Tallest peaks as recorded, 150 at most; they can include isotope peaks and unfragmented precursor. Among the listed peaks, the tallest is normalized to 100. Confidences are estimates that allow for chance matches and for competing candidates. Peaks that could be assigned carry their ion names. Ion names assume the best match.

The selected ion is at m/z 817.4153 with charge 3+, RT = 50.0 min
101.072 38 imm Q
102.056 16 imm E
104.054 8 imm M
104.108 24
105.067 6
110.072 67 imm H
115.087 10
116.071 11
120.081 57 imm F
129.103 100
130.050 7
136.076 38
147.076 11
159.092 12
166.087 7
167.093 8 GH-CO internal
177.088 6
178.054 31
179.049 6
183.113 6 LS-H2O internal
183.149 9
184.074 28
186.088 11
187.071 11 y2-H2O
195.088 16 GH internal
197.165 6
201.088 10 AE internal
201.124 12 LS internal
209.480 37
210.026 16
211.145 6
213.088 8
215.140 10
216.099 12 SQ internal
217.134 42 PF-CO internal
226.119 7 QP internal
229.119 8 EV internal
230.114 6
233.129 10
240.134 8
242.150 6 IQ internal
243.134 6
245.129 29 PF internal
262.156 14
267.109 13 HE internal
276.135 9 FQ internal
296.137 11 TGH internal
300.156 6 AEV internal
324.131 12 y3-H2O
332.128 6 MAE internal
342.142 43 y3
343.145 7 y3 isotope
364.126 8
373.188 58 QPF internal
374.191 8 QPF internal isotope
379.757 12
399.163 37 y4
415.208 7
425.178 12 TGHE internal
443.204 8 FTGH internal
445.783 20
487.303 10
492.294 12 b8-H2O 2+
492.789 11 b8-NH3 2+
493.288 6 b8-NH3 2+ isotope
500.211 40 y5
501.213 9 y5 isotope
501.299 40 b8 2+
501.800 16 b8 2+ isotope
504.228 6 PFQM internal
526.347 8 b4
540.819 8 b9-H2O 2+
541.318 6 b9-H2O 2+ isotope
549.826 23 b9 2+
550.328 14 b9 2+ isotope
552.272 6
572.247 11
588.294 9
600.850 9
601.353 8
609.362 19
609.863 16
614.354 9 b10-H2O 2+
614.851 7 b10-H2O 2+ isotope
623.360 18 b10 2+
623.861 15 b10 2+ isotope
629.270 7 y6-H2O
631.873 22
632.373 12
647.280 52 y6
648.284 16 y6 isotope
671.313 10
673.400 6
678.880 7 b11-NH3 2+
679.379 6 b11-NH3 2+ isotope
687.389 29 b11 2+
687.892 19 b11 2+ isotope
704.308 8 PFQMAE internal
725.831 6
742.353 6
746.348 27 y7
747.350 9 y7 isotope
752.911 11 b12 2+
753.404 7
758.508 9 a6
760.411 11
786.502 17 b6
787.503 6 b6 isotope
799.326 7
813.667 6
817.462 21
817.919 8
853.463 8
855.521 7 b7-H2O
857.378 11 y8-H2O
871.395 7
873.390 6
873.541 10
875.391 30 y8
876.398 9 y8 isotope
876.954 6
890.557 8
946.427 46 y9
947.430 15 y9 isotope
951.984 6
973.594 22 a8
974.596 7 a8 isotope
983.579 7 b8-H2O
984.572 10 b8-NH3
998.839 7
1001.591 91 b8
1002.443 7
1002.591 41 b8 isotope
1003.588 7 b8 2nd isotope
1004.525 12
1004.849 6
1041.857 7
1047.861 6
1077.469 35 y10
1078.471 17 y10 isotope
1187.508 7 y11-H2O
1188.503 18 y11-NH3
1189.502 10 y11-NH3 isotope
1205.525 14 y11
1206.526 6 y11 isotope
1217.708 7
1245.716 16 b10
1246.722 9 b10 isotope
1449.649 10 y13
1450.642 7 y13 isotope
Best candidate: KIQRFLSQPFQMAEVFTGHEG (prob. 99%)
Mods: none | Mass error: +1.2 ppm | Intensity explained: 65% | Backbone bonds with an ion: 13 of 20 | Precursor neutral mass: 2449.224 Da | Order not fixed by the main ion series: K1-R4, F5-L6, S7-Q8, H19-G21

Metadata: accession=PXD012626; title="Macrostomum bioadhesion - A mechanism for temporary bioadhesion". The sample under study is from Macrostomum lignano. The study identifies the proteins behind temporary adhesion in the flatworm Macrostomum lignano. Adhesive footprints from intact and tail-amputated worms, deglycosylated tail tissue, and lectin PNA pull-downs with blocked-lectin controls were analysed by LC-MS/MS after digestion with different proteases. The sample: strain: DV1; material: tail tissue; extract: deglycosylated. The proteins had been digested by Lys-N. Instrument = Q Exactive; fragmentation = HCD.